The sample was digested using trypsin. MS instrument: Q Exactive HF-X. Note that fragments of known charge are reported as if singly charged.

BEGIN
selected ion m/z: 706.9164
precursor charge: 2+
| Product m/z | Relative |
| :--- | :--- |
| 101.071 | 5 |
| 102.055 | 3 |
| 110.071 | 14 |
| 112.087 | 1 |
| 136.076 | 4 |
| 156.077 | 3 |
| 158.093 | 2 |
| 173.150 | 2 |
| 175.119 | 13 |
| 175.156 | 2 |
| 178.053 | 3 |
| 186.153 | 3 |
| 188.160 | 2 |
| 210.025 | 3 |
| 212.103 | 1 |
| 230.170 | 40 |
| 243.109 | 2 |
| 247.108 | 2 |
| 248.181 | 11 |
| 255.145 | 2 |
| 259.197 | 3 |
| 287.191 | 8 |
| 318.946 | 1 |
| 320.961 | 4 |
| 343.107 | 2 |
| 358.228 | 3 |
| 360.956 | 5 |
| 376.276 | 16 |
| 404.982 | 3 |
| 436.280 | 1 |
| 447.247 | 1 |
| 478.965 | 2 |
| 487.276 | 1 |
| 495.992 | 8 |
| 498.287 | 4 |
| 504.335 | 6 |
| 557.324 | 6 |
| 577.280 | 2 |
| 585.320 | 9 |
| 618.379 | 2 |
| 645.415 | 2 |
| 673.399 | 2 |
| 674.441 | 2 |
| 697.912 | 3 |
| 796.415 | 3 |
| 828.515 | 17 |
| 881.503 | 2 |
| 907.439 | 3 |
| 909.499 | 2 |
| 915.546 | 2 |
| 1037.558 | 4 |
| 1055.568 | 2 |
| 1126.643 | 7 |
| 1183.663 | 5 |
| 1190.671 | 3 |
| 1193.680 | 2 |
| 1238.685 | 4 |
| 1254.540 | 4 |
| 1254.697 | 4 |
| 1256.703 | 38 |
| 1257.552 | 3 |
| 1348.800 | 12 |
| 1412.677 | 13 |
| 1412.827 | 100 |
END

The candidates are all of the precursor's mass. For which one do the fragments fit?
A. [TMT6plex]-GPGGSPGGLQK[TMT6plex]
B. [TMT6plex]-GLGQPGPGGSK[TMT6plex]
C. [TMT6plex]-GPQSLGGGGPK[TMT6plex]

A fits best. b and y ion matches: 12 for A, 4 for B and 4 for C.

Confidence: high, 99%
Peak labels:
101.07,immonium Q
230.17,intact tag
259.20,a1
287.19,b1
376.28,y1
498.29,b4
504.34,y2
557.32,a5
585.32,b5
674.44,y4
697.91,p-H2O^2
796.42,b8
828.52,y6
881.50,a9
909.50,b9
915.55,y7
1037.56,b10
1126.64,y10
1412.83,p